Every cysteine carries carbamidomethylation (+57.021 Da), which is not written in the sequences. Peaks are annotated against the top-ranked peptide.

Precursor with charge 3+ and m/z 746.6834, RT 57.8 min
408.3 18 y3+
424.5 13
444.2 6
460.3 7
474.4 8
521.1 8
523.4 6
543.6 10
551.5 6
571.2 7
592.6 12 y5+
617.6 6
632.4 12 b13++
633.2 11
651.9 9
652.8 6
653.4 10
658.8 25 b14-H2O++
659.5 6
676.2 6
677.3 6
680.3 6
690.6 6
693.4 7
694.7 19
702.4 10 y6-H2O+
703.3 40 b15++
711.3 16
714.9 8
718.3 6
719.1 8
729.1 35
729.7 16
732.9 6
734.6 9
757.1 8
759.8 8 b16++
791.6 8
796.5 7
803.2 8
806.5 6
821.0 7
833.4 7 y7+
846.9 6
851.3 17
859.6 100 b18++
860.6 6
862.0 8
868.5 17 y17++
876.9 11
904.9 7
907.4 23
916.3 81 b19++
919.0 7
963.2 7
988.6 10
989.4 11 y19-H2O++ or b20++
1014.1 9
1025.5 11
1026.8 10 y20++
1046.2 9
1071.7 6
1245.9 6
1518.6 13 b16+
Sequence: AN(+0.98)GCVGDGVTDDTAAIQALFNK, 0.75
Observed mass: 2237.028 Da

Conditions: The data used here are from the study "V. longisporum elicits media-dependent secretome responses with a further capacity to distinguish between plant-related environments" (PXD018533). Sampled organism(s): Verticillium longisporum. Experimental condition: strain: Vl43; material: culture supernatant (exoproteome); medium: simulated xylem medium; time: 4 days in test medium after 4 days pre-culture. Protease: trypsin. Spectra from LTQ Orbitrap Velos, fragmentation method CID. Fragment tolerance: 0.5 m/z.